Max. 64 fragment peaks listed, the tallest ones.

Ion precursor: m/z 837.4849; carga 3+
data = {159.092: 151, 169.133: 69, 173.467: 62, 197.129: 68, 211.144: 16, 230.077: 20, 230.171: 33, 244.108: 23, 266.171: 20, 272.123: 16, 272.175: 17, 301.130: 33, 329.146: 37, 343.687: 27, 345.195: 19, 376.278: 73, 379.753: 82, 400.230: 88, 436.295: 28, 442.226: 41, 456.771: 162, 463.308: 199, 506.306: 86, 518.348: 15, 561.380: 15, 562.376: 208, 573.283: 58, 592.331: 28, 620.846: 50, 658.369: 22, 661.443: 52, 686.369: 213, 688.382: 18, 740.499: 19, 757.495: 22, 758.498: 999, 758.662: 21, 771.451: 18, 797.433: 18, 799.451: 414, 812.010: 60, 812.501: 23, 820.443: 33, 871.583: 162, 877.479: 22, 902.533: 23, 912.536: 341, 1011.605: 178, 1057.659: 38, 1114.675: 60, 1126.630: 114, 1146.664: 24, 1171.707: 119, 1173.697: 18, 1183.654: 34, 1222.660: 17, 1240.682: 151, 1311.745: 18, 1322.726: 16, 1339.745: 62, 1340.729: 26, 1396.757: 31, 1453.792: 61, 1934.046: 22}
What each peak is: 376.278 = y(1) | 463.308 = y(2) | 562.376 = y(3) | 661.443 = y(4) | 758.498 = y(5) | 379.753 = y(5)++ | 871.583 = y(6) | 436.295 = y(6)++ | 1057.659 = y(7) | 1114.675 = y(8) | 1171.707 = y(9) | 345.195 = b(1) | 573.283 = b(4) | 686.369 = b(5) | 799.451 = b(6) | 912.536 = b(7) | 1011.605 = b(8) | 1126.630 = b(9) | 1183.654 = b(10) | 1240.682 = b(11) | 1339.745 = b(12) | 1396.757 = b(13) | 1453.792 = b(14) | 1222.660 = b(11)-H2O | 1322.726 = b(12)-NH3 | 658.369 = a(5) | 1311.745 = a(12) | 169.133 = int(PV-CO) | 197.129 = int(PV) | 211.144 = int(LP) | 230.077 = int(DGG) | 244.108 = int(GW) | 272.123 = int(VDG) | 301.130 = int(GGW) | 329.146 = int(VDGG) | 159.092 = W immonium | 230.171 = cleaved tag
Best match: (+229.16)-DGGNLILVDGGVGGWLPVVSK(+229.16)
Est. probability: 0.99
Mods: a TMT 6/10/11-plex tag on the N-terminus and a TMT 6/10/11-plex tag on K21
Formula: C109[13C]8H190N26[15N]2O32
Calculated mass: 2509.4310 Da
Error: +0.7 ppm
Explained intensity: 81%
Protein: Uncharacterized protein (CHLRE_10g463370v5, A0A2K3DC16)
Residues: 140-160
Protein's organism: Chlamydomonas reinhardtii
Observed mass: 2509.433 Da

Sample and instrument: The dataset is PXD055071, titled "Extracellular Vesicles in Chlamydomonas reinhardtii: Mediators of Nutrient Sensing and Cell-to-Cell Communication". The sample under study is from Chlamydomonas reinhardtii. Sample conditions: material: extracellular vesicles from culture medium. Digestion: trypsin. Fragmentation: HCD; instrument: Orbitrap Fusion.